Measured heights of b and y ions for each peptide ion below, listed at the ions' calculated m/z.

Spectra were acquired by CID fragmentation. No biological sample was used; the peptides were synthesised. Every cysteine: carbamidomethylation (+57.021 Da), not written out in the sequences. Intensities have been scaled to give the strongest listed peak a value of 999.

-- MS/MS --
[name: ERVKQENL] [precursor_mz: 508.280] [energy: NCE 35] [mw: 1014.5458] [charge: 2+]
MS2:
mz 246.145 abund 128 "y2"
mz 286.151 abund 154 "b2"
mz 375.187 abund 26 "y3"
mz 385.219 abund 154 "b3"
mz 385.711 abund 154 "b6^2"
mz 442.733 abund 999 "b7^2"
mz 443.759 abund 692 "y7^2"
mz 513.314 abund 128 "b4"
mz 631.341 abund 51 "y5"
mz 641.373 abund 205 "b5"
mz 730.409 abund 102 "y6"
mz 770.416 abund 410 "b6"
mz 886.510 abund 26 "y7"

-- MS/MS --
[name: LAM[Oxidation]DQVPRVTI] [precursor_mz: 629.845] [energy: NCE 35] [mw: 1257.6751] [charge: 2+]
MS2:
mz 233.150 abund 30 "y2"
mz 332.164 abund 30 "b3"
mz 447.191 abund 60 "b4"
mz 464.239 abund 60 "b8^2"
mz 488.319 abund 50 "y4"
mz 513.774 abund 110 "b9^2"
mz 537.784 abund 150 "y9^2"
mz 564.298 abund 370 "b10^2"
mz 573.303 abund 50 "y10^2"
mz 575.249 abund 90 "b5"
mz 585.372 abund 999 "y5"
mz 674.318 abund 320 "b6"
mz 684.440 abund 140 "y6"
mz 771.371 abund 30 "b7"
mz 812.499 abund 60 "y7"
mz 927.526 abund 100 "y8"
mz 1026.540 abund 80 "b9"
mz 1074.561 abund 20 "y9"
mz 1127.588 abund 10 "b10"

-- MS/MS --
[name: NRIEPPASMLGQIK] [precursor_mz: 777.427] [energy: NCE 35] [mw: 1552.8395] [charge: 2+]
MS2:
mz 260.197 abund 50 "y2"
mz 271.151 abund 100 "b2"
mz 384.235 abund 70 "b3"
mz 388.255 abund 20 "y3"
mz 389.714 abund 20 "b7^2"
mz 424.239 abund 50 "y8^2"
mz 433.230 abund 50 "b8^2"
mz 445.277 abund 120 "y4"
mz 498.750 abund 50 "b9^2"
mz 513.278 abund 919 "b4"
mz 521.292 abund 20 "y10^2"
mz 555.292 abund 170 "b10^2"
mz 558.361 abund 120 "y5"
mz 583.803 abund 90 "b11^2"
mz 585.813 abund 10 "y11^2"
mz 610.331 abund 40 "b5"
mz 642.355 abund 519 "y12^2"
mz 647.832 abund 150 "b12^2"
mz 689.401 abund 70 "y6"
mz 704.374 abund 180 "b13^2"
mz 707.383 abund 30 "b6"
mz 720.406 abund 70 "y13^2"
mz 847.471 abund 100 "y8"
mz 865.453 abund 120 "b8"
mz 944.523 abund 50 "y9"
mz 996.493 abund 270 "b9"
mz 1041.576 abund 999 "y10"
mz 1109.577 abund 230 "b10"
mz 1166.599 abund 110 "b11"
mz 1170.619 abund 60 "y11"
mz 1283.703 abund 80 "y12"
mz 1294.657 abund 280 "b12"
mz 1407.741 abund 160 "b13"

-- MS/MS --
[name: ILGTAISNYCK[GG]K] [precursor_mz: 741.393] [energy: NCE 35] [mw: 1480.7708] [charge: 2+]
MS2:
mz 227.175 abund 30 "b2"
mz 284.197 abund 20 "b3"
mz 385.245 abund 40 "b4"
mz 389.251 abund 60 "y2"
mz 456.282 abund 170 "b5"
mz 457.213 abund 30 "y6^2"
mz 513.755 abund 40 "y7^2"
mz 549.281 abund 200 "y3"
mz 569.366 abund 130 "b6"
mz 599.798 abund 110 "y9^2"
mz 628.309 abund 619 "y10^2"
mz 656.398 abund 40 "b7"
mz 668.340 abund 140 "b11^2"
mz 684.851 abund 300 "y11^2"
mz 712.345 abund 290 "y4"
mz 770.441 abund 40 "b8"
mz 826.388 abund 250 "y5"
mz 913.420 abund 999 "y6"
mz 933.504 abund 30 "b9"
mz 1026.504 abund 430 "y7"
mz 1093.535 abund 30 "b10"
mz 1097.541 abund 250 "y8"
mz 1198.589 abund 30 "y9"
mz 1255.610 abund 190 "y10"
mz 1335.673 abund 120 "b11"

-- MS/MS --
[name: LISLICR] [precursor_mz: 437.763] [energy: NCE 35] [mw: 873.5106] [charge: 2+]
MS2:
mz 227.175 abund 290 "b2"
mz 314.207 abund 40 "b3"
mz 324.679 abund 10 "y5^2"
mz 335.150 abund 40 "y2"
mz 381.221 abund 20 "y6^2"
mz 427.292 abund 30 "b4"
mz 448.234 abund 120 "y3"
mz 540.376 abund 30 "b5"
mz 561.318 abund 50 "y4"
mz 648.350 abund 999 "y5"

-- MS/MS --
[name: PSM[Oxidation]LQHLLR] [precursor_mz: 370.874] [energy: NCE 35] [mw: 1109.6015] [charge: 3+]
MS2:
mz 175.119 abund 280 "y1"
mz 185.092 abund 80 "b2"
mz 269.677 abund 200 "y4^2"
mz 288.203 abund 280 "y2"
mz 332.127 abund 80 "b3"
mz 333.706 abund 40 "y5^2"
mz 355.668 abund 320 "b6^2"
mz 390.248 abund 80 "y6^2"
mz 401.287 abund 999 "y3"
mz 412.210 abund 80 "b7^2"
mz 445.212 abund 80 "b4"
mz 463.766 abund 320 "y7^2"
mz 468.752 abund 200 "b8^2"
mz 507.282 abund 719 "y8^2"
mz 538.346 abund 160 "y4"
mz 573.270 abund 40 "b5"

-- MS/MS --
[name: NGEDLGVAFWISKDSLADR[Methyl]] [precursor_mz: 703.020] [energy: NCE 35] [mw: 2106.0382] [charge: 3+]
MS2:
mz 288.161 abund 20 "y5^2"
mz 301.114 abund 50 "b3"
mz 304.162 abund 40 "y2"
mz 375.199 abund 80 "y3"
mz 409.722 abund 50 "y7^2"
mz 416.141 abund 80 "b4"
mz 453.238 abund 70 "y8^2"
mz 488.283 abund 80 "y4"
mz 509.780 abund 70 "y9^2"
mz 529.225 abund 80 "b5"
mz 575.315 abund 50 "y5"
mz 586.247 abund 40 "b6"
mz 602.820 abund 130 "y10^2"
mz 676.354 abund 170 "y11^2"
mz 685.315 abund 480 "b7"
mz 690.342 abund 280 "y6"
mz 711.872 abund 340 "y12^2"
mz 756.352 abund 20 "b8"
mz 761.407 abund 170 "y13^2"
mz 766.873 abund 60 "b14^2"
mz 789.917 abund 999 "y14^2"
mz 810.389 abund 50 "b15^2"
mz 818.437 abund 10 "y7"
mz 846.459 abund 320 "y15^2"
mz 866.931 abund 120 "b16^2"
mz 902.449 abund 80 "b17^2"
mz 903.973 abund 569 "y16^2"
mz 905.469 abund 50 "y8"
mz 959.963 abund 100 "b18^2"
mz 968.494 abund 210 "y17^2"
mz 997.005 abund 110 "y18^2"
mz 1018.553 abund 10 "y9"
mz 1089.500 abund 10 "b10"
mz 1202.584 abund 10 "b11"

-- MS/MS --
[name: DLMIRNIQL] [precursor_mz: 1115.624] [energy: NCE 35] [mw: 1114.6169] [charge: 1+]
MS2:
mz 360.159 abund 20 "b3"
mz 473.243 abund 10 "b4"
mz 629.344 abund 60 "b5"
mz 643.389 abund 30 "y5"
mz 743.387 abund 30 "b6"
mz 756.473 abund 20 "y6"
mz 856.471 abund 50 "b7"
mz 887.513 abund 110 "y7"
mz 984.530 abund 130 "b8"
mz 1000.597 abund 999 "y8"

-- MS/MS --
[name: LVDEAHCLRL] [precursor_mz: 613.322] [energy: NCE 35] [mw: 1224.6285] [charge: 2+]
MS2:
mz 213.160 abund 40 "b2"
mz 288.203 abund 80 "y2"
mz 328.187 abund 50 "b3"
mz 349.692 abund 60 "y5^2"
mz 385.211 abund 90 "y6^2"
mz 401.287 abund 120 "y3"
mz 413.182 abund 90 "b7^2"
mz 449.732 abund 80 "y7^2"
mz 457.229 abund 50 "b4"
mz 469.724 abund 40 "b8^2"
mz 507.245 abund 669 "y8^2"
mz 528.266 abund 130 "b5"
mz 547.774 abund 999 "b9^2"
mz 556.779 abund 589 "y9^2"
mz 561.318 abund 420 "y4"
mz 665.325 abund 150 "b6"
mz 698.377 abund 450 "y5"
mz 769.414 abund 210 "y6"
mz 825.356 abund 50 "b7"
mz 898.456 abund 110 "y7"
mz 938.440 abund 100 "b8"
mz 1013.483 abund 320 "y8"
mz 1094.541 abund 30 "b9"
mz 1112.552 abund 20 "y9"

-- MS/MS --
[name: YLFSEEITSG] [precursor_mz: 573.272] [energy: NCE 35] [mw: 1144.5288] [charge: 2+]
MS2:
mz 163.071 abund 73 "y2"
mz 264.119 abund 414 "y3"
mz 277.155 abund 146 "b2"
mz 377.203 abund 633 "y4"
mz 424.223 abund 365 "b3"
mz 506.246 abund 755 "y5"
mz 511.255 abund 317 "b4"
mz 635.288 abund 171 "y6"
mz 640.298 abund 682 "b5"
mz 722.320 abund 268 "y7"
mz 769.340 abund 901 "b6"
mz 869.389 abund 171 "y8"
mz 882.424 abund 999 "b7"
mz 982.473 abund 73 "y9"
mz 983.472 abund 706 "b8"

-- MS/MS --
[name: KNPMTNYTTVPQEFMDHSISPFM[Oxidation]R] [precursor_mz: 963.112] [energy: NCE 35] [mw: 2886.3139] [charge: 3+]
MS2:
mz 327.157 abund 10 "y5^2"
mz 427.215 abund 20 "y7^2"
mz 471.238 abund 20 "b4"
mz 495.745 abund 70 "y8^2"
mz 526.247 abund 10 "b9^2"
mz 553.258 abund 40 "y9^2"
mz 566.276 abund 140 "y4"
mz 572.286 abund 40 "b5"
mz 618.779 abund 30 "y10^2"
mz 653.308 abund 230 "y5"
mz 686.329 abund 50 "b6"
mz 688.337 abund 20 "b12^2"
mz 692.313 abund 90 "y11^2"
mz 752.859 abund 20 "b13^2"
mz 756.834 abund 40 "y12^2"
mz 766.392 abund 130 "y6"
mz 820.863 abund 50 "y13^2"
mz 826.393 abund 50 "b14^2"
mz 849.392 abund 120 "b7"
mz 853.424 abund 210 "y7"
mz 869.390 abund 939 "y14^2"
mz 918.924 abund 100 "y15^2"
mz 949.427 abund 50 "b16^2"
mz 950.440 abund 70 "b8"
mz 969.448 abund 80 "y16^2"
mz 990.483 abund 150 "y8"
mz 1017.956 abund 70 "b17^2"
mz 1019.972 abund 300 "y17^2"
mz 1051.488 abund 70 "b9"
mz 1061.472 abund 100 "b18^2"
mz 1101.503 abund 210 "y18^2"
mz 1105.510 abund 70 "y9"
mz 1118.014 abund 70 "b19^2"
mz 1150.556 abund 410 "b10"
mz 1158.525 abund 290 "y19^2"
mz 1161.530 abund 160 "b20^2"
mz 1209.049 abund 260 "y20^2"
mz 1210.057 abund 120 "b21^2"
mz 1236.550 abund 50 "y10"
mz 1274.569 abund 50 "y21^2"
mz 1283.591 abund 30 "b22^2"
mz 1323.095 abund 999 "y22^2"
mz 1357.108 abund 30 "b23^2"
mz 1375.667 abund 20 "b12"
mz 1380.117 abund 150 "y23^2"
mz 1383.618 abund 50 "y11"
mz 1504.710 abund 30 "b13"
mz 1512.661 abund 20 "y12"
mz 1737.772 abund 120 "y14"
mz 1897.846 abund 20 "b16"

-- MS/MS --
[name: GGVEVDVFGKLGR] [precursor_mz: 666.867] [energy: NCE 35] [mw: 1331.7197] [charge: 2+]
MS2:
mz 214.119 abund 30 "b3"
mz 232.140 abund 60 "y2"
mz 339.208 abund 20 "y6^2"
mz 343.161 abund 120 "b4"
mz 345.224 abund 150 "y3"
mz 388.742 abund 30 "y7^2"
mz 442.230 abund 80 "b5"
mz 446.256 abund 60 "y8^2"
mz 473.319 abund 90 "y4"
mz 494.759 abund 20 "b10^2"
mz 495.790 abund 310 "y9^2"
mz 530.341 abund 509 "y5"
mz 551.301 abund 150 "b11^2"
mz 557.257 abund 150 "b6"
mz 560.311 abund 430 "y10^2"
mz 579.811 abund 20 "b12^2"
mz 609.846 abund 220 "y11^2"
mz 638.356 abund 210 "y12^2"
mz 656.325 abund 80 "b7"
mz 677.409 abund 749 "y6"
mz 776.478 abund 440 "y7"
mz 803.393 abund 90 "b8"
mz 860.415 abund 50 "b9"
mz 891.505 abund 999 "y8"
mz 988.510 abund 40 "b10"
mz 990.573 abund 390 "y9"
mz 1101.594 abund 180 "b11"
mz 1119.616 abund 120 "y10"
mz 1158.615 abund 30 "b12"

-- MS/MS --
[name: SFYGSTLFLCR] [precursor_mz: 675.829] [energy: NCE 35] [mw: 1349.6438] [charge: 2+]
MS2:
mz 235.108 abund 100 "b2"
mz 335.150 abund 240 "y2"
mz 354.697 abund 10 "y5^2"
mz 398.171 abund 100 "b3"
mz 448.234 abund 400 "y3"
mz 455.193 abund 70 "b4"
mz 542.225 abund 50 "b5"
mz 558.779 abund 999 "y9^2"
mz 595.302 abund 899 "y4"
mz 632.313 abund 30 "y10^2"
mz 643.272 abund 50 "b6"
mz 708.386 abund 320 "y5"
mz 756.356 abund 130 "b7"
mz 809.434 abund 250 "y6"
mz 896.466 abund 190 "y7"
mz 903.425 abund 90 "b8"
mz 953.487 abund 440 "y8"
mz 1016.509 abund 70 "b9"
mz 1116.551 abund 250 "y9"
mz 1176.539 abund 40 "b10"

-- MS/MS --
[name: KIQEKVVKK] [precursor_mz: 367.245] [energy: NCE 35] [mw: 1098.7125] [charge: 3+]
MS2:
mz 147.113 abund 250 "y1"
mz 237.176 abund 250 "y4^2"
mz 301.223 abund 83 "y5^2"
mz 374.276 abund 166 "y3"
mz 413.263 abund 166 "b7^2"
mz 429.774 abund 166 "y7^2"
mz 473.345 abund 166 "y4"
mz 477.311 abund 999 "b8^2"
mz 486.316 abund 666 "y8^2"
mz 627.382 abund 166 "b5"